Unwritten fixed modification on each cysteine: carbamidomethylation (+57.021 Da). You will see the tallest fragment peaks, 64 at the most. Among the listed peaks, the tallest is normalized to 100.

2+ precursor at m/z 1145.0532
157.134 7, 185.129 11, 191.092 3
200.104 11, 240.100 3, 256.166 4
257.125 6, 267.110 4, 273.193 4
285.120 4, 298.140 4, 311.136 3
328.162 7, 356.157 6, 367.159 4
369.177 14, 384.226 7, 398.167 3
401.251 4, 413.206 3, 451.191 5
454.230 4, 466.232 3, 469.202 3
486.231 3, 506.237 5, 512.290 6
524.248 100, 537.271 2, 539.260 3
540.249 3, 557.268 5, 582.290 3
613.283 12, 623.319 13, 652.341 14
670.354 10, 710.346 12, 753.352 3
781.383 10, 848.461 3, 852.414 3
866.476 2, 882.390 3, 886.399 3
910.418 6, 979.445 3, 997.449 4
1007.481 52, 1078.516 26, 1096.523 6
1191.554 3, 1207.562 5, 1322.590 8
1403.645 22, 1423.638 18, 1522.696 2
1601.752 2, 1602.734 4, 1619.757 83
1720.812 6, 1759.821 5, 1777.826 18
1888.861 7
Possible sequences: {"AIAQQGTPVTDEAPEASVPAAEH": "99%"}
Mods: none
Precursor error: -0.1 ppm
Backbone bonds with an ion: 18 of 22
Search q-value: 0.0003
Protein match: T-protein (tyrA, A0ABY3YUW0)
Organism: Streptomyces rimosus
Observed mass: 2288.092 Da
Order taken from the database: A1-I2, P14-E15, P19-A20, E22-H23
Fragment assignments: {"524.25": "y5", "1619.76": "y16", "1007.48": "y10", "1078.52": "y11", "1777.83": "y18", "1423.64": "y14", "369.18": "internal APEA", "652.34": "b7-H2O", "623.32": "y6", "613.28": "internal PVTDEA", "710.35": "y7", "185.13": "b2", "200.10": "internal AQ", "781.38": "y8", "670.35": "b7", "1322.59": "y13", "384.23": "b4", "157.13": "a2", "328.16": "internal AQQ", "1888.86": "y19-NH3", "356.16": "y3", "1720.81": "y17", "257.13": "internal QQ", "1207.56": "y12", "506.24": "y5-H2O", "1759.82": "y18-H2O", "285.12": "y2", "256.17": "b3", "298.14": "internal EAP", "267.11": "y2-H2O", "848.46": "b9-H2O", "413.21": "internal PVTD", "1522.70": "y15", "1601.75": "y16-H2O", "866.48": "b9"}

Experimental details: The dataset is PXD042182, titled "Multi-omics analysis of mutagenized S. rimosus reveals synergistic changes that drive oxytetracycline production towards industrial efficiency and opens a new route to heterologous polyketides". Taxonomy: Streptomyces rimosus subsp. rimosus. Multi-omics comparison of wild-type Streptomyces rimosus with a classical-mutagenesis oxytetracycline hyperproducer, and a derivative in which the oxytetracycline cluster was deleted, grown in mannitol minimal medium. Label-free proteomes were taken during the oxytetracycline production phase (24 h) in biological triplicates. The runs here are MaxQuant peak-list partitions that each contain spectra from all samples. The sample: material: cells. The protease here was trypsin. The spectra were recorded on Q Exactive HF. The peak lists were processed by MaxQuant, which moves fragments of known charge to their 1+ m/z.